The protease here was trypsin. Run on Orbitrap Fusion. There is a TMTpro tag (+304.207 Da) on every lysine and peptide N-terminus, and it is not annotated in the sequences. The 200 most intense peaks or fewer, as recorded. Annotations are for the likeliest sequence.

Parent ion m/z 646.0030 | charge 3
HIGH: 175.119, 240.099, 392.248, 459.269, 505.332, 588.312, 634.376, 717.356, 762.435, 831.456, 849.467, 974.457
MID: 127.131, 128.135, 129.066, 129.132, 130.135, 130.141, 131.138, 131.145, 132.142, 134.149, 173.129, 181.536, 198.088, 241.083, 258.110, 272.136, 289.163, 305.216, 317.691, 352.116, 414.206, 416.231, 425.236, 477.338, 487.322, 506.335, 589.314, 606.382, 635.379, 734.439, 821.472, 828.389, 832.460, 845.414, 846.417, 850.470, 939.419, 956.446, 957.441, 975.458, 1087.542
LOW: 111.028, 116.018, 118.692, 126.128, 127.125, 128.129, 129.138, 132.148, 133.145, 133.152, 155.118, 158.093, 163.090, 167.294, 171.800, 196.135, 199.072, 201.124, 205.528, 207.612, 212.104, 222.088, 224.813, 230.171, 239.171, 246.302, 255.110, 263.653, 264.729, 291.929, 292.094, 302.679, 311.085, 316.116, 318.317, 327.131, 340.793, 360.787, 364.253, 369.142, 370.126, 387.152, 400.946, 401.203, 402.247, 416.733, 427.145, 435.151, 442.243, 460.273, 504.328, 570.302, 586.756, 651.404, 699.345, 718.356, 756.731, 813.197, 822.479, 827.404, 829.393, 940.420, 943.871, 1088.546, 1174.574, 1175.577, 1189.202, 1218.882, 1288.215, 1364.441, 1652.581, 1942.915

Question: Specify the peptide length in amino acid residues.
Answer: Its length is 14 residues.

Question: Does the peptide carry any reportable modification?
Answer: No reportable modification.

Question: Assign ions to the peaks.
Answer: 175.119 -> y1 | 289.163 -> y2 | 402.247 -> y3 | 459.269 -> y4 | 588.312 -> y5 | 717.356 -> y6 | 845.414 -> y7 | 974.457 -> y8 | 1087.542 -> y9 | 1174.574 -> y10 | 392.248 -> b1 | 505.332 -> b2 | 634.376 -> b3 | 762.435 -> b4 | 849.467 -> b5 | 158.093 -> y1-17 | 272.136 -> y2-17 | 442.243 -> y4-17 | 570.302 -> y5-18 | 699.345 -> y6-18 | 827.404 -> y7-18 | 828.389 -> y7-17 | 414.206 -> y7-18(2+) | 956.446 -> y8-18 | 487.322 -> b2-18 | 831.456 -> b5-18 | 364.253 -> a1 | 477.338 -> a2 | 606.382 -> a3 | 734.439 -> a4 | 821.472 -> a5 | 173.129 -> internal SI-28 | 201.124 -> internal SI | 240.099 -> internal EQ-18 | 258.110 -> internal EQ | 316.116 -> internal EEG | 369.142 -> internal EQE-18 | 387.152 -> internal EQE | 305.216 -> cleaved tag | 126.128 -> reporter ion | 127.125 -> reporter ion | 127.131 -> reporter ion | 128.129 -> reporter ion | 128.135 -> reporter ion | 129.132 -> reporter ion | 129.138 -> reporter ion | 130.135 -> reporter ion | 130.141 -> reporter ion | 131.138 -> reporter ion | 131.145 -> reporter ion | 132.142 -> reporter ion | 132.148 -> reporter ion | 133.145 -> reporter ion | 133.152 -> reporter ion | 134.149 -> reporter ion | 460.273 -> y4 iso1 | 506.335 -> b2 iso1 | 589.314 -> y5 iso1 | 635.379 -> b3 iso1 | 718.356 -> y6 iso1 | 822.479 -> a5 iso1 | 829.393 -> y7-17 iso1 | 832.460 -> b5-18 iso1 | 846.417 -> y7 iso1 | 850.470 -> b5 iso1 | 957.441 -> y8-18 iso1 | 975.458 -> y8 iso1 | 1088.546 -> y9 iso1 | 1175.577 -> y10 iso1

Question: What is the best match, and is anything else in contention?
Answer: SIEQSIEQEEGLNR
Match probability: 99%

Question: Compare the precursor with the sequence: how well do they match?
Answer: Calc. m/z 646.0029, error +0.1 ppm.

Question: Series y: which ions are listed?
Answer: y1, y2, y3, y4, y5, y6, y7, y8, y9 and y10.

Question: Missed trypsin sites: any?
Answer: No missed cleavages.